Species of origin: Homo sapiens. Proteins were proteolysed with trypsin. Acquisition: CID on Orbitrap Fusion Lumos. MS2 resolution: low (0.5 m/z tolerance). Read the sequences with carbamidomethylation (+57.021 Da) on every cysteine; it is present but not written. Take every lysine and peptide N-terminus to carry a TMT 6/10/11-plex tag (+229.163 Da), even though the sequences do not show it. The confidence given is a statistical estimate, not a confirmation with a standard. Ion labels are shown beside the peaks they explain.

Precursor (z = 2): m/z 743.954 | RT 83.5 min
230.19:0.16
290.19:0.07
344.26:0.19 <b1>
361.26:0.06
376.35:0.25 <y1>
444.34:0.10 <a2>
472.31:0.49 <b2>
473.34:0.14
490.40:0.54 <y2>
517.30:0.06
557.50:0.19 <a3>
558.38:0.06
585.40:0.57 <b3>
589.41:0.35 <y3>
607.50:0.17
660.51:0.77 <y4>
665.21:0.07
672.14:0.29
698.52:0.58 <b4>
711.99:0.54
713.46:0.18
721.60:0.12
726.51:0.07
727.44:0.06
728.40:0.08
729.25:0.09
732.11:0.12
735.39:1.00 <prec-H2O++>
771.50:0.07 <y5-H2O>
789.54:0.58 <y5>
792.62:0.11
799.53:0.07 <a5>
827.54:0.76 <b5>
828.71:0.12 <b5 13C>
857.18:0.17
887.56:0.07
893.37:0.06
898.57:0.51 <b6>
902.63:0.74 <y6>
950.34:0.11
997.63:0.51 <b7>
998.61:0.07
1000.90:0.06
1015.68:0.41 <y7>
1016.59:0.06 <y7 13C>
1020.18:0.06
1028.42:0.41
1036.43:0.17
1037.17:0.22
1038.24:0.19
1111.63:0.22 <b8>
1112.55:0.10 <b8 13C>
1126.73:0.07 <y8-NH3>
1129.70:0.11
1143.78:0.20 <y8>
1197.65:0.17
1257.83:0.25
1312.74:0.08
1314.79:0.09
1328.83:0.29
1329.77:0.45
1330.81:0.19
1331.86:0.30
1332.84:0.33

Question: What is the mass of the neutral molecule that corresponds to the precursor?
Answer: Mass (neutral) 1485.893 Da, computed as (m/z − 1.00728) × 2.

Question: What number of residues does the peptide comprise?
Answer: The peptide is 9 residues long.

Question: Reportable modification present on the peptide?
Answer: No, nothing to report.

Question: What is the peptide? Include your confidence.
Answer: NQLLEAVNK
Match confidence: confident, 99%

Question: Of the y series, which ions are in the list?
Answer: y1, y2, y3, y4, y5, y6, y7 and y8.

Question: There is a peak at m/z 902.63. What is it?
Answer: The annotation at m/z 902.63 is y6, which stands for the last 6 residues (LEAVNK), charge 1+.

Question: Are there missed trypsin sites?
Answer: It has none.

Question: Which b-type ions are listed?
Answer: b1, b2, b3, b4, b5, b6, b7 and b8.